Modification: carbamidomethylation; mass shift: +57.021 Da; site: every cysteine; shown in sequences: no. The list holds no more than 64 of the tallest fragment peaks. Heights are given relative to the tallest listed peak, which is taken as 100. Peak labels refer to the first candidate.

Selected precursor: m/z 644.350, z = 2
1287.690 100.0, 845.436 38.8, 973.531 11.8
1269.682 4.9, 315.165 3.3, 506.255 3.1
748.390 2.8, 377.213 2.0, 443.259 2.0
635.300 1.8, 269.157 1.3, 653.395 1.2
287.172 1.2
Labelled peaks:
377.213 y3 +TTR
506.255 y4 +E
635.300 y5 +E
748.390 y6 +I
845.436 y7 +P
973.531 y8 +K
315.165 b4
443.259 b5 +K
653.395 b7 +PI
287.172 a4
1287.690 precursor
Peptide: GGSLKPIEETTR - high
Formula: C54H94N16O20
Matched intensity: 96%
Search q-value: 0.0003
Protein match: Uncharacterized protein (CCNA_03325, A0A0H3CBB1)
Location: 91-102
Taxon: Caulobacter vibrioides
Measured neutral mass: 1286.685 Da
Specificity: one end was not made by the enzyme
Stretches of unproven order: G1-L4, T10-R12

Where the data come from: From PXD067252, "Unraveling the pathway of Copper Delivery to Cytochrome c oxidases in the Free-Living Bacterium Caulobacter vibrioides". The sample was obtained from Caulobacter vibrioides NA1000. The sample: strain: NA1000; material: whole cells. enzyme=trypsin. The instrument used was timsTOF Pro.